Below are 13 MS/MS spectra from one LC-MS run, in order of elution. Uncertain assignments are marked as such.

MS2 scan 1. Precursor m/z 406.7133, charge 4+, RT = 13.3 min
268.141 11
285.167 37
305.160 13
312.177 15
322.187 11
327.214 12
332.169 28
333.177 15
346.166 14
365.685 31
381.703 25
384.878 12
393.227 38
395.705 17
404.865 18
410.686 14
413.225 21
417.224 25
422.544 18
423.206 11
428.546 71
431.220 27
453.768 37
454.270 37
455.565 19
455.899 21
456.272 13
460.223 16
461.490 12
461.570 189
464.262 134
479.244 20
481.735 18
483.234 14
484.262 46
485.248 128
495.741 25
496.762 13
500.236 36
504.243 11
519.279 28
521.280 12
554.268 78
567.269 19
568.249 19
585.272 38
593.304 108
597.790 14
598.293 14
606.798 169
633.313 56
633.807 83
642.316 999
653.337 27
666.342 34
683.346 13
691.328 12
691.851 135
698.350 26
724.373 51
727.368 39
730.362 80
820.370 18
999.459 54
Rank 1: AVAVAGRPGDHEAAFR, very high, 99%
Chemical formula: C70H110N24O21 | Theoretical neutral mass: 1622.8277 Da | Share of listed intensity explained: 72%
Interpreted peaks:
268.141 11 none
285.167 37 internal AGR
305.160 13 y2-NH3
312.177 15 none
322.187 11 y2
327.214 12 none
332.169 28 none
333.177 15 none
346.166 14 none
365.685 31 y6++
381.703 25 none
384.878 12 none
393.227 38 y3
395.705 17 none
404.865 18 y11+++
410.686 14 none
413.225 21 none
417.224 25 none
422.544 18 none
423.206 11 none
428.546 71 y12+++
431.220 27 none
453.768 37 none
454.270 37 none
455.565 19 none
455.899 21 none
456.272 13 none
460.223 16 none
461.490 12 none
461.570 189 y13+++
464.262 134 y4
479.244 20 none
481.735 18 none
483.234 14 none
484.262 46 none
485.248 128 y14+++
495.741 25 none
496.762 13 none
500.236 36 y9++
504.243 11 none
519.279 28 none
521.280 12 none
554.268 78 none
567.269 19 none
568.249 19 none
585.272 38 none
593.304 108 y5
597.790 14 y11-H2O++
598.293 14 y11-H2O++ isotope
606.798 169 y11++
633.313 56 y12-H2O++
633.807 83 y12-NH3++
642.316 999 y12++
653.337 27 none
666.342 34 none
683.346 13 none
691.328 12 none
691.851 135 y13++
698.350 26 none
724.373 51 none
727.368 39 y14++
730.362 80 y6
820.370 18 none
999.459 54 y9

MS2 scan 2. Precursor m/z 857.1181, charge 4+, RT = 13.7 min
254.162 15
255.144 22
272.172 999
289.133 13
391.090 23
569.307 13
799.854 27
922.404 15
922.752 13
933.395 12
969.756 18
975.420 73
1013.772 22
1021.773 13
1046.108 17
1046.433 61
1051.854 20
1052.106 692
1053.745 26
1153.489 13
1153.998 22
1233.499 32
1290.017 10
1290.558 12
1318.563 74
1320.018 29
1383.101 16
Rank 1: DDC[Carbamidomethyl]KGLC[Carbamidomethyl]SQC[Carbamidomethyl]GANRNEVAC[Carbamidomethyl]TC[Carbamidomethyl]ETRPVDPR, low, 60%; else other, low, 40%
Interpreted peaks:
254.162 15 y2-H2O
255.144 22 y2-NH3
272.172 999 y2
289.133 13 internal C[Carbamidomethyl]K
391.090 23 b3
569.307 13 none
799.854 27 none
922.404 15 none
922.752 13 none
933.395 12 none
969.756 18 y25+++
975.420 73 none
1013.772 22 b26+++
1021.773 13 none
1046.108 17 none
1046.433 61 none
1051.854 20 none
1052.106 692 b27+++
1053.745 26 none
1153.489 13 none
1153.998 22 none
1233.499 32 none
1290.017 10 none
1290.558 12 none
1318.563 74 none
1320.018 29 none
1383.101 16 none

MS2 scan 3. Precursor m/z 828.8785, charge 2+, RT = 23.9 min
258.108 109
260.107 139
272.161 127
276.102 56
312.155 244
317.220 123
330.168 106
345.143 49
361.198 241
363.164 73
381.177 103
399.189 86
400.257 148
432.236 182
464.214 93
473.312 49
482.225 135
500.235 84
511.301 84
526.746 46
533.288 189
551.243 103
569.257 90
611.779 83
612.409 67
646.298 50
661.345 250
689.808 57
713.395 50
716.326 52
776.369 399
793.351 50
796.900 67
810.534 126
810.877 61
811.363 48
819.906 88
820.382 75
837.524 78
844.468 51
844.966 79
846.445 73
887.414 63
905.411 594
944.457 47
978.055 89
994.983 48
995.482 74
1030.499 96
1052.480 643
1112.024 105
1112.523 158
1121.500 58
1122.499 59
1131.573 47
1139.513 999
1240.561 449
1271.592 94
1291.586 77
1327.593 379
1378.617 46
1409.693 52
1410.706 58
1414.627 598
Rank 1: ELSSTSFEDQTAWR, very high, 99%
Chemical formula: C71H105N19O27 | Theoretical neutral mass: 1655.7427 Da | Share of listed intensity explained: 62%
Interpreted peaks:
258.108 109 none
260.107 139 none
272.161 127 none
276.102 56 none
312.155 244 b3-H2O
317.220 123 none
330.168 106 b3
345.143 49 internal DQT
361.198 241 y2
363.164 73 none
381.177 103 none
399.189 86 b4-H2O
400.257 148 none
432.236 182 y3
464.214 93 none
473.312 49 none
482.225 135 none
500.235 84 b5-H2O
511.301 84 none
526.746 46 y8++
533.288 189 y4
551.243 103 none
569.257 90 none
611.779 83 y10-H2O++
612.409 67 none
646.298 50 none
661.345 250 y5
689.808 57 none
713.395 50 none
716.326 52 none
776.369 399 y6
793.351 50 none
796.900 67 none
810.534 126 none
810.877 61 none
811.363 48 none
819.906 88 none
820.382 75 none
837.524 78 none
844.468 51 none
844.966 79 none
846.445 73 none
887.414 63 none
905.411 594 y7
944.457 47 none
978.055 89 none
994.983 48 none
995.482 74 none
1030.499 96 none
1052.480 643 y8
1112.024 105 none
1112.523 158 none
1121.500 58 y9-H2O
1122.499 59 y9-H2O isotope
1131.573 47 none
1139.513 999 y9
1240.561 449 y10
1271.592 94 none
1291.586 77 none
1327.593 379 y11
1378.617 46 none
1409.693 52 none
1410.706 58 none
1414.627 598 y12

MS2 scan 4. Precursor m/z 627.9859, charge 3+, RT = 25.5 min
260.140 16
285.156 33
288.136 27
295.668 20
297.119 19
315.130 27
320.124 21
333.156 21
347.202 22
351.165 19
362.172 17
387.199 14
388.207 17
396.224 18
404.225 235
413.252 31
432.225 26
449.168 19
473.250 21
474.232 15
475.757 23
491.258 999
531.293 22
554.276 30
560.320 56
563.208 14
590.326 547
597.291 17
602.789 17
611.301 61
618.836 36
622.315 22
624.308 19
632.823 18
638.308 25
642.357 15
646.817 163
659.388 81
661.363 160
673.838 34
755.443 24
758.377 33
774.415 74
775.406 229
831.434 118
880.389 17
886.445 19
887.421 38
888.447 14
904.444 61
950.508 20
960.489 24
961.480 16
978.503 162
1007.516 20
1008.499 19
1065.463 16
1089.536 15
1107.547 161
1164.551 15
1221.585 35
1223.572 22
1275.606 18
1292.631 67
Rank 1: KVGQFVDGFENAVSGTAR, very high, 99%
Chemical formula: C82H128N24O27 | Theoretical neutral mass: 1880.9381 Da | Share of listed intensity explained: 91%
Interpreted peaks:
260.140 16 none
285.156 33 internal VGQ
288.136 27 none
295.668 20 y6++
297.119 19 internal ENA-H2O
315.130 27 internal ENA
320.124 21 internal DGF
333.156 21 internal GQF
347.202 22 y3
351.165 19 none
362.172 17 internal FVD
387.199 14 y4-NH3
388.207 17 y8++
396.224 18 b4-NH3
404.225 235 y4
413.252 31 b4
432.225 26 internal VGQF
449.168 19 internal DGFE
473.250 21 y5-H2O
474.232 15 y5-NH3
475.757 23 none
491.258 999 y5
531.293 22 none
554.276 30 b10++
560.320 56 b5
563.208 14 none
590.326 547 y6
597.291 17 none
602.789 17 b11-NH3++
611.301 61 b11++
618.836 36 none
622.315 22 precursor-NH3+++
624.308 19 none
632.823 18 none
638.308 25 b12-NH3++
642.357 15 b6-NH3
646.817 163 b12++
659.388 81 b6
661.363 160 y7
673.838 34 none
755.443 24 none
758.377 33 y8-NH3
774.415 74 b7
775.406 229 y8
831.434 118 b8
880.389 17 none
886.445 19 y9-H2O
887.421 38 y9-NH3
888.447 14 none
904.444 61 y9
950.508 20 a9
960.489 24 b9-H2O
961.480 16 b9-NH3
978.503 162 b9
1007.516 20 none
1008.499 19 none
1065.463 16 none
1089.536 15 b10-H2O
1107.547 161 b10
1164.551 15 none
1221.585 35 b11
1223.572 22 y12
1275.606 18 b12-NH3
1292.631 67 b12

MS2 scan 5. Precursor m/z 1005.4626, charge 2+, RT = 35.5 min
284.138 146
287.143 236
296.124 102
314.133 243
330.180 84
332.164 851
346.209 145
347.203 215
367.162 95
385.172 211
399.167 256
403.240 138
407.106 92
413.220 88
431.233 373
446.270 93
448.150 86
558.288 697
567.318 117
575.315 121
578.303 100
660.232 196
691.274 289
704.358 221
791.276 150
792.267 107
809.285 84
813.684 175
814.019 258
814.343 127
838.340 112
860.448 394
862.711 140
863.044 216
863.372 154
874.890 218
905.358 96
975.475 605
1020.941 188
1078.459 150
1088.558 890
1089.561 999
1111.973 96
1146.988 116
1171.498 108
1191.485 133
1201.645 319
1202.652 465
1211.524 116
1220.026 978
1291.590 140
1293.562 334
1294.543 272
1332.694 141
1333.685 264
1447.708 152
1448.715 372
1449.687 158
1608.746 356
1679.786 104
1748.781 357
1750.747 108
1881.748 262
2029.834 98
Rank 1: ETTAC[Carbamidomethyl]DMIIDGVEEVTAR, very high, 99%
Chemical formula: C81H136N22O33S2 | Theoretical neutral mass: 2008.9082 Da | Share of listed intensity explained: 41%
Interpreted peaks:
284.138 146 none
287.143 236 none
296.124 102 none
314.133 243 b3-H2O
330.180 84 y3-NH3
332.164 851 none
346.209 145 none
347.203 215 y3
367.162 95 none
385.172 211 b4-H2O
399.167 256 none
403.240 138 none
407.106 92 internal C[Carbamidomethyl]DM
413.220 88 none
431.233 373 none
446.270 93 y4
448.150 86 internal TAC[Carbamidomethyl]D
558.288 697 y5-NH3
567.318 117 none
575.315 121 y5
578.303 100 none
660.232 196 b6-H2O
691.274 289 none
704.358 221 y6
791.276 150 b7-H2O
792.267 107 none
809.285 84 b7
813.684 175 none
814.019 258 none
814.343 127 none
838.340 112 none
860.448 394 y8
862.711 140 none
863.044 216 none
863.372 154 none
874.890 218 none
905.358 96 none
975.475 605 y9
1020.941 188 none
1078.459 150 none
1088.558 890 y10
1089.561 999 y10 isotope
1111.973 96 none
1146.988 116 none
1171.498 108 none
1191.485 133 none
1201.645 319 y11
1202.652 465 y11 isotope
1211.524 116 none
1220.026 978 none
1291.590 140 none
1293.562 334 none
1294.543 272 none
1332.694 141 y12
1333.685 264 none
1447.708 152 y13
1448.715 372 none
1449.687 158 none
1608.746 356 none
1679.786 104 none
1748.781 357 none
1750.747 108 none
1881.748 262 none
2029.834 98 none

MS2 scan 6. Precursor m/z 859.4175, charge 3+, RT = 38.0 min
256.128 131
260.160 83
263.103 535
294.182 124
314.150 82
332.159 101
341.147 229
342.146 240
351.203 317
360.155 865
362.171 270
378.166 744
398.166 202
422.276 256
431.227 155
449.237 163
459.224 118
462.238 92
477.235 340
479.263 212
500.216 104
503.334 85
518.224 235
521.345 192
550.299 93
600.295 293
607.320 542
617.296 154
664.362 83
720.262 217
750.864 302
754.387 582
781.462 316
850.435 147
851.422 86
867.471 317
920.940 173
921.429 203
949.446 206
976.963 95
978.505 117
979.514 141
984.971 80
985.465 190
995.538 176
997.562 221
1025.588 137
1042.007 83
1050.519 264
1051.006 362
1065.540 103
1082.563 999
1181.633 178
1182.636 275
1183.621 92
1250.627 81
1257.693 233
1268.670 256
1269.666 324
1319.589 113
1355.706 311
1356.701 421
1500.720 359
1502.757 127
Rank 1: ETFVPPVKVPYPFMDNDPNEGAI, high, 90%
Chemical formula: C119H174N26O36S | Theoretical neutral mass: 2575.2305 Da | Share of listed intensity explained: 30%
Interpreted peaks:
256.128 131 none
260.160 83 y3
263.103 535 none
294.182 124 internal VPP
314.150 82 none
332.159 101 none
341.147 229 internal PNE
342.146 240 none
351.203 317 none
360.155 865 b3-H2O
362.171 270 none
378.166 744 b3
398.166 202 internal PNEG
422.276 256 internal PPVK
431.227 155 none
449.237 163 a4
459.224 118 b4-H2O
462.238 92 none
477.235 340 b4
479.263 212 none
500.216 104 none
503.334 85 none
518.224 235 none
521.345 192 internal PPVKV
550.299 93 none
600.295 293 y6
607.320 542 none
617.296 154 none
664.362 83 none
720.262 217 internal PFMDND
750.864 302 none
754.387 582 none
781.462 316 none
850.435 147 none
851.422 86 none
867.471 317 none
920.940 173 none
921.429 203 none
949.446 206 none
976.963 95 none
978.505 117 none
979.514 141 none
984.971 80 none
985.465 190 none
995.538 176 none
997.562 221 b9
1025.588 137 none
1042.007 83 y19-NH3++
1050.519 264 y19++
1051.006 362 none
1065.540 103 none
1082.563 999 none
1181.633 178 none
1182.636 275 none
1183.621 92 none
1250.627 81 none
1257.693 233 b11
1268.670 256 none
1269.666 324 none
1319.589 113 none
1355.706 311 none
1356.701 421 none
1500.720 359 none
1502.757 127 none
Probable co-eluting peptide: FDVSSVSQLFGAQFGK (2+), giving 263.10 [b2], 351.20 [y3], 362.17 [b3], 479.26 [y4], 550.30 [y5], 607.32 [y6], 754.39 [y7], 867.47 [y8], 1082.56 [y10], 1181.63 [y11], 1268.67 [y12]

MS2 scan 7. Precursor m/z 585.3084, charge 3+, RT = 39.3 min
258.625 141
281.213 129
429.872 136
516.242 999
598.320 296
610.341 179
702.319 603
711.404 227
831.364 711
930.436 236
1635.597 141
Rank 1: AAAALEALLVEWPEDR, high, 90%
Chemical formula: C79H124N20O25 | Theoretical neutral mass: 1752.9046 Da | Share of listed intensity explained: 85%
Interpreted peaks:
258.625 141 y4++
281.213 129 none
429.872 136 none
516.242 999 y4
598.320 296 b7
610.341 179 none
702.319 603 y5
711.404 227 b8
831.364 711 y6
930.436 236 y7
1635.597 141 none

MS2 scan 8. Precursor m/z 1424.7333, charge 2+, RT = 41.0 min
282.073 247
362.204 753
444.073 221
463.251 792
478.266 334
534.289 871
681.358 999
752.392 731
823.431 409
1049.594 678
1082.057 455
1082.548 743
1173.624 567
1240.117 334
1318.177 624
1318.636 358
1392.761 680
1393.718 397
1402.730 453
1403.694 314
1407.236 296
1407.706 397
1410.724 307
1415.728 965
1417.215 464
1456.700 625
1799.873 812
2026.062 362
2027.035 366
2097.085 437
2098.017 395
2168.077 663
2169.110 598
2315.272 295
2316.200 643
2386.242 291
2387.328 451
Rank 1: TLGVSLDETTRPADVEDILAAFATGTGK, high, 90%
Chemical formula: C123H202N32O45 | Theoretical neutral mass: 2847.4502 Da | Share of listed intensity explained: 57%
Interpreted peaks:
282.073 247 none
362.204 753 y4
444.073 221 none
463.251 792 y5
478.266 334 none
534.289 871 y6
681.358 999 y7
752.392 731 y8
823.431 409 y9
1049.594 678 y11
1082.057 455 y21++
1082.548 743 none
1173.624 567 b11
1240.117 334 none
1318.177 624 none
1318.636 358 none
1392.761 680 y14
1393.718 397 none
1402.730 453 none
1403.694 314 none
1407.236 296 none
1407.706 397 none
1410.724 307 none
1415.728 965 precursor-H2O++
1417.215 464 none
1456.700 625 b14
1799.873 812 b17
2026.062 362 b19
2027.035 366 none
2097.085 437 b20
2098.017 395 none
2168.077 663 b21
2169.110 598 none
2315.272 295 none
2316.200 643 none
2386.242 291 b23
2387.328 451 none

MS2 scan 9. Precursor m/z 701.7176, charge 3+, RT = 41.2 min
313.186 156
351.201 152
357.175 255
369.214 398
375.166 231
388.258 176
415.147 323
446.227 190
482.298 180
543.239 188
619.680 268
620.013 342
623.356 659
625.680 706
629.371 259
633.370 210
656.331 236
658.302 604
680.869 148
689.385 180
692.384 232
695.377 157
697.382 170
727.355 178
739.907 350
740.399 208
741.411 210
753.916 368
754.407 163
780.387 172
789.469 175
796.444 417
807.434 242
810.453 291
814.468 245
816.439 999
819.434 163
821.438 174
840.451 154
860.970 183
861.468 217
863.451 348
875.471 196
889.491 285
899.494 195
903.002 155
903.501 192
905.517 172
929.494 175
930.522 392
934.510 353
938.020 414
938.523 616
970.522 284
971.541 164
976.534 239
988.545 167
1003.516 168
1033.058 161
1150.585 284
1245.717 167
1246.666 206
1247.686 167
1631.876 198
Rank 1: IDPGTILFYLALKPDSDPK, very high, 99%
Chemical formula: C99H155N21O29 | Theoretical neutral mass: 2102.1300 Da | Share of listed intensity explained: 37%
Interpreted peaks:
313.186 156 none
351.201 152 none
357.175 255 none
369.214 398 internal PGTI
375.166 231 none
388.258 176 none
415.147 323 internal PDSD
446.227 190 y4
482.298 180 internal PGTIL
543.239 188 y5-H2O
619.680 268 none
620.013 342 none
623.356 659 none
625.680 706 y17+++
629.371 259 internal PGTILF
633.370 210 none
656.331 236 none
658.302 604 y6
680.869 148 none
689.385 180 none
692.384 232 none
695.377 157 none
697.382 170 y12++
727.355 178 none
739.907 350 none
740.399 208 none
741.411 210 none
753.916 368 y13++
754.407 163 none
780.387 172 none
789.469 175 none
796.444 417 none
807.434 242 none
810.453 291 y14++
814.468 245 none
816.439 999 none
819.434 163 none
821.438 174 none
840.451 154 none
860.970 183 y15++
861.468 217 y15++ isotope
863.451 348 none
875.471 196 none
889.491 285 y16++
899.494 195 y8
903.002 155 none
903.501 192 none
905.517 172 none
929.494 175 y17-NH3++
930.522 392 none
934.510 353 none
938.020 414 y17++
938.523 616 y17++ isotope
970.522 284 y9
971.541 164 none
976.534 239 none
988.545 167 none
1003.516 168 none
1033.058 161 none
1150.585 284 none
1245.717 167 none
1246.666 206 y11
1247.686 167 none
1631.876 198 none
Probable co-eluting peptide: LGADVATLPYNVITQLANHPLTDAGIK (4+), giving 357.18 [b4], 388.26 [y4], 741.41 [b8], 814.47 [y8]

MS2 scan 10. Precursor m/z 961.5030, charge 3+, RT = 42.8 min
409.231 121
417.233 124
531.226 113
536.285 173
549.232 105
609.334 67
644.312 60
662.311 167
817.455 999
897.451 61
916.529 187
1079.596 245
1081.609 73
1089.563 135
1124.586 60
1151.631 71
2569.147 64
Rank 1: DAFGSAIITNVGSLGLDTAYVPLAPYTR, high, 90%
Chemical formula: C131H204N32O41 | Theoretical neutral mass: 2881.4862 Da | Share of listed intensity explained: 82%
Interpreted peaks:
409.231 121 y7++
417.233 124 none
531.226 113 b6-H2O
536.285 173 y4
549.232 105 b6
609.334 67 none
644.312 60 b7-H2O
662.311 167 b7
817.455 999 y7
897.451 61 none
916.529 187 y8
1079.596 245 y9
1081.609 73 none
1089.563 135 b11
1124.586 60 none
1151.631 71 none
2569.147 64 none

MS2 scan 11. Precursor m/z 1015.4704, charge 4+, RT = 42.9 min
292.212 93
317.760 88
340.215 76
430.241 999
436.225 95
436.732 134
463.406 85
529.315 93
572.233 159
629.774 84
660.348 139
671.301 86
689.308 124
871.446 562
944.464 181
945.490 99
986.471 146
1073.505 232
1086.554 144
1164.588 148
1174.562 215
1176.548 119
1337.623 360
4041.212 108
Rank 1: GGSDTTAVALAAALNADAC[Carbamidomethyl]EIYTDVDGVYTSDPNMVPSAR, high, 90%
Chemical formula: C170H268N46O65S2 | Theoretical neutral mass: 4057.8521 Da | Share of listed intensity explained: 77%
Interpreted peaks:
292.212 93 none
317.760 88 none
340.215 76 none
430.241 999 y4
436.225 95 y8++
436.732 134 none
463.406 85 none
529.315 93 y5
572.233 159 b7-H2O
629.774 84 none
660.348 139 y6
671.301 86 b8-H2O
689.308 124 b8
871.446 562 y8
944.464 181 b11
945.490 99 none
986.471 146 y9
1073.505 232 y10
1086.554 144 b13
1164.588 148 none
1174.562 215 y11
1176.548 119 none
1337.623 360 y12
4041.212 108 none

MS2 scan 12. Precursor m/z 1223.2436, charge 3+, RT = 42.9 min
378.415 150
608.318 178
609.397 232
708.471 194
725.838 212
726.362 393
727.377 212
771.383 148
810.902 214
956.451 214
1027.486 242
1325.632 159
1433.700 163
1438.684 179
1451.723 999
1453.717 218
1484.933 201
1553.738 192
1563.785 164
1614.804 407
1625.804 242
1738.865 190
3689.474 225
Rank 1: LGITTPMNMDFSAALGSSC[Carbamidomethyl]VYPVDLANAYATFNR, low, 60%; else other, low, 40%
Interpreted peaks:
378.415 150 none
608.318 178 y5
609.397 232 none
708.471 194 none
725.838 212 none
726.362 393 y13++
727.377 212 none
771.383 148 y6
810.902 214 none
956.451 214 y8
1027.486 242 y9
1325.632 159 none
1433.700 163 y13-H2O
1438.684 179 none
1451.723 999 y13
1453.717 218 none
1484.933 201 none
1553.738 192 none
1563.785 164 b15
1614.804 407 y14
1625.804 242 none
1738.865 190 none
3689.474 225 none

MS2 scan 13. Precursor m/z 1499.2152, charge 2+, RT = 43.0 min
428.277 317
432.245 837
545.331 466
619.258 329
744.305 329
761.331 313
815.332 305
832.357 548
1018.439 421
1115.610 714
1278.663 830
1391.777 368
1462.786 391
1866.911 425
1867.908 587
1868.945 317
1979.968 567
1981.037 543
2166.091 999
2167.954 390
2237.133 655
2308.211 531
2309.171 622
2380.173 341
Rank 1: SSGMANAAAAWLDDSSAIYSNAANILGVEK, high, 90%
Chemical formula: C128H201N35O46S | Theoretical neutral mass: 2996.4186 Da | Share of listed intensity explained: 75%
Interpreted peaks:
428.277 317 none
432.245 837 y4
545.331 466 y5
619.258 329 b7
744.305 329 b9-NH3
761.331 313 b9
815.332 305 b10-NH3
832.357 548 b10
1018.439 421 b11
1115.610 714 y11
1278.663 830 y12
1391.777 368 y13
1462.786 391 y14
1866.911 425 y18
1867.908 587 y18 isotope
1868.945 317 none
1979.968 567 y19
1981.037 543 none
2166.091 999 y20
2167.954 390 none
2237.133 655 y21
2308.211 531 none
2309.171 622 none
2380.173 341 none

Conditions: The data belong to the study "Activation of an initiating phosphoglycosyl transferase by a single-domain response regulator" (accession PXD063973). organism=Myxococcus xanthus DK 1622. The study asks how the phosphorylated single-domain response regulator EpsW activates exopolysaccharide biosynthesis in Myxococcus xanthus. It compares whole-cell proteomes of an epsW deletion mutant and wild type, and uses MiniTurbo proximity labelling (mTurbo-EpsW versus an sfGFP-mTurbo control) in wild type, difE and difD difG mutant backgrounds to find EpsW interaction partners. Recorded for this sample: strain: DK1622 background; material: cells. Protease used: trypsin. Note that the data were acquired on Orbitrap Exploris 480 with HCD fragmentation.